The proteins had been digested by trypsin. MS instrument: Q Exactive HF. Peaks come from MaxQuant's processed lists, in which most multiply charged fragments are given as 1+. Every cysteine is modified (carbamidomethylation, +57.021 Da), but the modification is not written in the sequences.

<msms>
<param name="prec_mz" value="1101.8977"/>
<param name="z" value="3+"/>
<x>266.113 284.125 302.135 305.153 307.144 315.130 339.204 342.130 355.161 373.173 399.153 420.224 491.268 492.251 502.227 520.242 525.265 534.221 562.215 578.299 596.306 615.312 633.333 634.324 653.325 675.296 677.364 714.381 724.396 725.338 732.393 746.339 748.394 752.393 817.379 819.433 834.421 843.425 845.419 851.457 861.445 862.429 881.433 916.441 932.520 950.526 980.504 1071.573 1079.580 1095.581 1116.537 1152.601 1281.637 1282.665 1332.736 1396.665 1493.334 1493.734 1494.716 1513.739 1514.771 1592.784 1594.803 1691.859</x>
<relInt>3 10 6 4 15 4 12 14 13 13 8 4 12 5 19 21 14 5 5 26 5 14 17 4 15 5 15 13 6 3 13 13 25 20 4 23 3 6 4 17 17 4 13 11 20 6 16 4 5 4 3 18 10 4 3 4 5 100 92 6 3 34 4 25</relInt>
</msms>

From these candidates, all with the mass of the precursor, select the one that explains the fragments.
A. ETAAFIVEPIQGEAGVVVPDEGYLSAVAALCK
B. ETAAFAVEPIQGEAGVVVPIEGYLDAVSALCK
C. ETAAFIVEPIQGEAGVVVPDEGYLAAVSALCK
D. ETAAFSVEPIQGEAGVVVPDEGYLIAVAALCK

Result: C, ETAAFIVEPIQGEAGVVVPDEGYLAAVSALCK. Matched b and y ions by option: 20 for A, 10 for B, 23 for C and 7 for D.

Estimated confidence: high
Fragment matches: {"b3-H2O+": 284.125, "b3+": 302.135, "y2+": 307.144, "internal QGE": 315.130, "internal PIQ": 339.204, "internal PDE": 342.130, "b4-H2O+": 355.161, "b4+": 373.173, "internal PDEG": 399.153, "y3+": 420.224, "y4+": 491.268, "b5-H2O+": 502.227, "b5+": 520.242, "internal PIQGE": 525.265, "internal PDEGY": 562.215, "y5+": 578.299, "internal PIQGEA": 596.306, "b6-H2O+": 615.312, "b6+": 633.333, "internal PDEGYL": 675.296, "y6+": 677.364, "b7-H2O+": 714.381, "b7+": 732.393, "y7+": 748.394, "y8+": 819.433, "b8-H2O+": 843.425, "b8+": 861.445, "y9+": 932.520, "b10+": 1071.573, "y10+": 1095.581, "y11+": 1152.601, "y12+": 1281.637, "y13+": 1396.665, "y14+": 1493.734, "b15+": 1513.739, "y15+": 1592.784, "b16-H2O+": 1594.803, "y16+": 1691.859}